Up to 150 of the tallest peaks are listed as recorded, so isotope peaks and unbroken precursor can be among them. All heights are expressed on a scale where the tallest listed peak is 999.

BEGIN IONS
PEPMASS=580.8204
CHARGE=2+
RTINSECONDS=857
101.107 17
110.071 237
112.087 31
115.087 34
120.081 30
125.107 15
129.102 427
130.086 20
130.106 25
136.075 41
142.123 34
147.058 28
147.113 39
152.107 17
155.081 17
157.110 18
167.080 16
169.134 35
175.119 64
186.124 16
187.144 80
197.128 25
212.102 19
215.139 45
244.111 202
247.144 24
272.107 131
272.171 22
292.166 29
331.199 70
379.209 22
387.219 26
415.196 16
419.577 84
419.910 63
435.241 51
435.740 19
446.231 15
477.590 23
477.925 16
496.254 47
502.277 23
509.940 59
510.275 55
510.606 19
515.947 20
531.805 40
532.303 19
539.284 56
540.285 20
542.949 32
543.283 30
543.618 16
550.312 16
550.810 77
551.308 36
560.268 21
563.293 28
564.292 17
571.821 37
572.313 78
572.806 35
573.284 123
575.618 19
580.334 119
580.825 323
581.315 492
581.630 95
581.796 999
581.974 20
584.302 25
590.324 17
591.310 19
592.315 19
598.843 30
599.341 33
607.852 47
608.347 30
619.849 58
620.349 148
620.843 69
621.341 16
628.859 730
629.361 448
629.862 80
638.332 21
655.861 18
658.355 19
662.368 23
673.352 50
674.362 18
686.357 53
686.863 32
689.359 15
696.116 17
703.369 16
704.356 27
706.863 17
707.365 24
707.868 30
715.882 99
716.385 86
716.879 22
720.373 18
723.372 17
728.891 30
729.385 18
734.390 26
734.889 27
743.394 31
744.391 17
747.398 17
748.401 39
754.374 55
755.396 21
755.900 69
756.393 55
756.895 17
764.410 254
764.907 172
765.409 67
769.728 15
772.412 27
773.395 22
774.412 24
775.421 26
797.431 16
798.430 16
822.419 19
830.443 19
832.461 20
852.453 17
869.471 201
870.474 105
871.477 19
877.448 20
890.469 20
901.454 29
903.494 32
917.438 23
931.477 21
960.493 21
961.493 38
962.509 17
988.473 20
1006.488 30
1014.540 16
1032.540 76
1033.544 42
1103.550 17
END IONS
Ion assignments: 129.102: y1-H2O, 580.825: precursor++, 869.471: y8, 870.474: y8 13C, 572.313: precursor-NH3++, 1032.540: y9, 331.199: y3, 435.241: y8++, 673.352: y6, 1033.544: y9 13C, 136.075: Imm-Y, 147.113: y1, 571.821: precursor-H2O++, 292.166: b2, 130.106: y1-H2O 13C, 755.396: y7-NH3, 560.268: y5, 130.086: y1-NH3, 871.477: y8 13C2, 830.443: b7, 435.740: y8++ 13C, 674.362: y6 13C, 101.107: a1, 852.453: y8-NH3
Candidate: KYPVLNDPSK (prob. 90%)
Mods: none
Formula: C53H85N13O16
Precursor error: +2.2 ppm
Share of listed intensity explained: 19%
Protein: beta-N-acetylhexosaminidase (Amuc_1924, B2UNM1)
Location: 174-183
Protein's organism: Akkermansia muciniphila
Stretches of unproven order: P3-V4, N6-D7, P8-S9
Further peaks fit a co-eluting peptide: REEPLEYAR (2+, m/z 581.80): 175.119: y1, 415.196: b3, 748.401: y6, 754.374: b6, 877.448: y7, 917.438: b7, 988.473: b8, 1006.488: y8

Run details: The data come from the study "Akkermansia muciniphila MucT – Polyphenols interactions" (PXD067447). Species sampled: Akkermansia muciniphila ATCC BAA-835. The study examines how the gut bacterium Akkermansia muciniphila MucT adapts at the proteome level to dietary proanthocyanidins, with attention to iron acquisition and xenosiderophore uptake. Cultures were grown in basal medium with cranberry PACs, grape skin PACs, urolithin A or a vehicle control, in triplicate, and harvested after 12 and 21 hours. Cell pellets lysed by sonication in Tris buffer, proteins reduced, alkylated and trypsin digested; peptides analysed by nanoLC-MS/MS on an nLC1000 with an Orbitrap Exploris 480. Experimental condition: strain: MucT (ATCC BAA-835); material: cells; medium: basal medium; treatment: vehicle control; time: 12 h. Digestion of the proteins employed trypsin. The mass spectrometer used was Orbitrap Exploris 480, with HCD as the fragmentation method.